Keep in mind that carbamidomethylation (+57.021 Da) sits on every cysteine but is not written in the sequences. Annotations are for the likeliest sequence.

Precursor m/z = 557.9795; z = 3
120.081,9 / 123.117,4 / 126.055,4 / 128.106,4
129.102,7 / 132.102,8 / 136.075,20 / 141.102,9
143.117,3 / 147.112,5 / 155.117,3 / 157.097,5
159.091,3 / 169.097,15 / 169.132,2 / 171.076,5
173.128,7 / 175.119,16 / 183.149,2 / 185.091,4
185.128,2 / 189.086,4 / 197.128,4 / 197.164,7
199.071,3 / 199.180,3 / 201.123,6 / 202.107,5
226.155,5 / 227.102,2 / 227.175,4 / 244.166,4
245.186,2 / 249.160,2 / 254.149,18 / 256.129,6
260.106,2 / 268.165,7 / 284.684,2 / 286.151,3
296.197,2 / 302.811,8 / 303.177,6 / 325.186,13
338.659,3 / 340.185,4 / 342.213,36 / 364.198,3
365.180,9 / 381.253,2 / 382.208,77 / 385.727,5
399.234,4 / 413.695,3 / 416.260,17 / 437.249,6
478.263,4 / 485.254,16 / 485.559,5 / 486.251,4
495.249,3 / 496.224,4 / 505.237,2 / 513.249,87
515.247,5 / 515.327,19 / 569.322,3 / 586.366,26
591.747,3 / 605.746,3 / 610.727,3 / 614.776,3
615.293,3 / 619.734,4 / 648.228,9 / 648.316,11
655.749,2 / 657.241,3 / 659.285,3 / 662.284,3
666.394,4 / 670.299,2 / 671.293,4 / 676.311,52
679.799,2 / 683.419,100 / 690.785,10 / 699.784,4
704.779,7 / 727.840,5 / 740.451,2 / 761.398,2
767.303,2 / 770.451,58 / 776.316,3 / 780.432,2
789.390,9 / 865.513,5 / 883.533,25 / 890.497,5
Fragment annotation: 175.119 y1 | 303.177 y2 | 416.260 y3 | 515.327 y4 | 586.366 y5 | 683.419 y6 | 342.213 y6 2+ | 770.451 y7 | 385.727 y7 2+ | 883.533 y8 | 254.149 b2 | 325.186 b3 | 382.208 b4 | 513.249 b5 | 676.311 b6 | 789.390 b7 | 286.151 y2-NH3 | 399.234 y3-NH3 | 666.394 y6-NH3 | 364.198 b4-H2O | 365.180 b4-NH3 | 496.224 b5-NH3 | 659.285 b6-NH3 | 226.155 a2 | 485.254 a5 | 648.316 a6 | 761.398 a7 | 141.102 PA-CO internal | 157.097 SP-CO internal | 169.097 PA internal | 173.128 LS-CO internal | 185.091 SP internal | 199.180 IL-CO internal | 201.123 LS internal | 227.175 IL internal | 256.129 SPA internal | 260.106 AGM internal | 268.165 PAV internal | 136.075 imm Y
Plausible peptides:
1. (+26.02)-INAGMYILSPAVLQR	fairly high
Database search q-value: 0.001 | Protein's organism: Mus musculus | Measured neutral mass: 1670.917 Da

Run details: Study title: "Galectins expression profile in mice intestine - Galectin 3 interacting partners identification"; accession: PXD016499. Taxonomy: Mus musculus. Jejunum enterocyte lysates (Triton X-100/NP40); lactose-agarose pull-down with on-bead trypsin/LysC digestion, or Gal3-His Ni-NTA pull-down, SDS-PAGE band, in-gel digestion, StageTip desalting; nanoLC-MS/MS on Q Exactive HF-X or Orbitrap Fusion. Experimental condition: strain: C57BL/6; material: jejunum enterocytes. The sample was digested using trypsin. Fragmentation by HCD.